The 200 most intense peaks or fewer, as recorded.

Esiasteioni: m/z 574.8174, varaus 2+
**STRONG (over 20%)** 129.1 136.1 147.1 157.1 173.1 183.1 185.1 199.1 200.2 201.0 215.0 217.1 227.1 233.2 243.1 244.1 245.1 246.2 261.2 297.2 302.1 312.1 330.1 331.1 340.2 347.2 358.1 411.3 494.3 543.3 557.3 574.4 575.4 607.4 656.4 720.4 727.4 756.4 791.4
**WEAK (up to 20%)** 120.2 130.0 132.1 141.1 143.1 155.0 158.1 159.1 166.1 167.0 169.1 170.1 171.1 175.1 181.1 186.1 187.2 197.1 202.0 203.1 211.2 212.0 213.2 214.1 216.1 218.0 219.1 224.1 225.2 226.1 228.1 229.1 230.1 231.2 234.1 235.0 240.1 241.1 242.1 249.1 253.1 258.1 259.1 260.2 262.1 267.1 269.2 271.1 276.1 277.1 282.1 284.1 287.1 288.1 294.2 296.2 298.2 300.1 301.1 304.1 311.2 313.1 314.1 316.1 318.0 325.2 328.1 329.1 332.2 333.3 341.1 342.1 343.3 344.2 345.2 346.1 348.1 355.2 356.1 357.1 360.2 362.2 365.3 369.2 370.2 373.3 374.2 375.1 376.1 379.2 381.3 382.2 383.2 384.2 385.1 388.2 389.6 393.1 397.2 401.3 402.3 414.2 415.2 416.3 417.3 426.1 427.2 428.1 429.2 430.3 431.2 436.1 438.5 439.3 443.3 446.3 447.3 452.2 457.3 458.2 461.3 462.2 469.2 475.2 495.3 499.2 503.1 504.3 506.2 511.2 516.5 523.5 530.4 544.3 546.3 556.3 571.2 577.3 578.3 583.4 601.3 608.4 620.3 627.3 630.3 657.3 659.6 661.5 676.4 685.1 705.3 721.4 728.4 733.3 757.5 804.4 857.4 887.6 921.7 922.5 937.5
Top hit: EDLALIM[Oxidation]TVK (99%)
Monoisotopic mass: 1147.6159 Da
Mass error: +3.8 ppm
Intensity explained: 15%
Bonds covered: 7 of 9
Ion assignments: 129.1 [y1-H2O] | 147.1 [y1] | 217.1 [a2] | 227.1 [b2-H2O] | 245.1 [b2] | 330.1 [a3] | 340.2 [b3-H2O] | 347.2 [y3] | 358.1 [b3] | 494.3 [y4] | 495.3 [y4 isotope] | 607.4 [y5] | 608.4 [y5 isotope] | 720.4 [y6] | 721.4 [y6 isotope] | 791.4 [y7]

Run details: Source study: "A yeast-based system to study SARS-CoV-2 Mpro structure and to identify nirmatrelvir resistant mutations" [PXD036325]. The study covers Saccharomyces cerevisiae and Caenorhabditis elegans. Experimental condition: strain: BY4741 pdr5 deletion; material: whole-cell lysate; medium: SC-Ura with 2% galactose; time: 6 h galactose induction. Run on Orbitrap Fusion Lumos. Fragment m/z values are accurate only to about 0.5.